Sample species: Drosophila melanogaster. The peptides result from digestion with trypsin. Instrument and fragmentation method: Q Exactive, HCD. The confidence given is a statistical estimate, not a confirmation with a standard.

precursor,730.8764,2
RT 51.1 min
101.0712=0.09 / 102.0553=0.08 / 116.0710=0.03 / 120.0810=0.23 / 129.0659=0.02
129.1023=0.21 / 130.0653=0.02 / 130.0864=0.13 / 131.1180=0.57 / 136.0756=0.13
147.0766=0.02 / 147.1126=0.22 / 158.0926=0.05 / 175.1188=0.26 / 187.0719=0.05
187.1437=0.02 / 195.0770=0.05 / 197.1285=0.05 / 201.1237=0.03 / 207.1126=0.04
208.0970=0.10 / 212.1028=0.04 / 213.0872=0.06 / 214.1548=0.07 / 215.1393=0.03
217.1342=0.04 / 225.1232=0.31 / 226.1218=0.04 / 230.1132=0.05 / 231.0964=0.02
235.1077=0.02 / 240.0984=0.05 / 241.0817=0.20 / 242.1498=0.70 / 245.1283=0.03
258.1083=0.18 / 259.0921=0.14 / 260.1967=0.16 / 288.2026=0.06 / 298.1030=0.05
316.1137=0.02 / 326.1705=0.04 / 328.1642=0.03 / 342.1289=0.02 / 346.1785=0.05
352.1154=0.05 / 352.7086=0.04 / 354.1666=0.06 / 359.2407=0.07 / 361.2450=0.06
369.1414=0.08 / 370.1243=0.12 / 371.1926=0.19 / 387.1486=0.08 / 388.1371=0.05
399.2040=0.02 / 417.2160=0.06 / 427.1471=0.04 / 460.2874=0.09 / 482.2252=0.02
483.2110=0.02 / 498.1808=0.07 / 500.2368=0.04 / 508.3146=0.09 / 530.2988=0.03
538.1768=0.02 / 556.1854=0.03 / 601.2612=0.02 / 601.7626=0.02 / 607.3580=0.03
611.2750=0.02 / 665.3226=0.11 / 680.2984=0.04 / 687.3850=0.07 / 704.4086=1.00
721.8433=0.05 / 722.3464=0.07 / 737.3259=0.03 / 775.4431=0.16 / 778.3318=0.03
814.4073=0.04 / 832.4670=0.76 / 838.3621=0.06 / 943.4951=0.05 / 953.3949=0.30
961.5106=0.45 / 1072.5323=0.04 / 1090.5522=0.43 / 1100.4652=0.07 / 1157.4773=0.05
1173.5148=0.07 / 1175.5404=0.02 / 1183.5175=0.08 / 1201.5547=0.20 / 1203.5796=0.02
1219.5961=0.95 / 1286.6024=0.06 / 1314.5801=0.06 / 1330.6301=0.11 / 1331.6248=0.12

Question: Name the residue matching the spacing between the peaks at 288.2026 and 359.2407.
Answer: The observed gap, 71.0381, agrees with the residue mass of alanine (A), 71.0371.

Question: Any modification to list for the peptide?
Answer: No reportable modification.

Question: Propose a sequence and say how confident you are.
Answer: LQEEEGAPFTAIR (high, 90%)

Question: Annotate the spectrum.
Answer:
  101.07 imm Q
  102.06 imm E
  120.08 imm F
  129.07 int(GA)
  158.09 y1-NH3
  175.12 y1
  187.07 int(EG)
  214.15 a2
  217.13 int(PF-CO)
  225.12 b2-NH3
  230.11 int(QE-CO)
  231.10 int(EE-CO)
  240.10 int(QE-H2O)
  241.08 int(EE-H2O)
  242.15 b2
  245.13 int(PF)
  258.11 int(QE)
  259.09 int(EE)
  288.20 y2
  298.10 int(EEG-H2O)
  316.11 int(EEG)
  328.16 int(PFT-H2O)
  346.18 int(PFT)
  352.71 y6 2+
  354.17 b3-NH3
  359.24 y3
  369.14 int(QEE-H2O)
  370.12 int(EEE-H2O)
  371.19 b3
  387.15 int(QEE)
  388.14 int(EEE)
  417.22 int(APFT)
  460.29 y4
  482.23 b4-H2O
  483.21 b4-NH3
  500.24 b4
  530.30 int(PFTAI)
  607.36 y5
  665.32 y12-H2O 2+
  687.39 y6-NH3
  704.41 y6
  775.44 y7
  832.47 y8
  943.50 y9-H2O
  961.51 y9
  1072.53 y10-H2O
  1090.55 y10
  1219.60 y11
  1330.63 y12-NH3
  1331.62 y12-NH3 M+1

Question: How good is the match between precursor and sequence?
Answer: That is an error of +5.2 ppm, since the calculated m/z is 730.8726.

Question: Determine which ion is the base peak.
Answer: m/z: 704.4086 | Ion: y6 | Description: the last 6 residues (PFTAIR), charge 1+

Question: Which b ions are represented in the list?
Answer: b2, b3 and b4.

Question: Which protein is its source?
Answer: cyclin-dependent kinase (Eip63E, M9PE01), residues 238 to 250 (other genes whose proteins hold it: 2).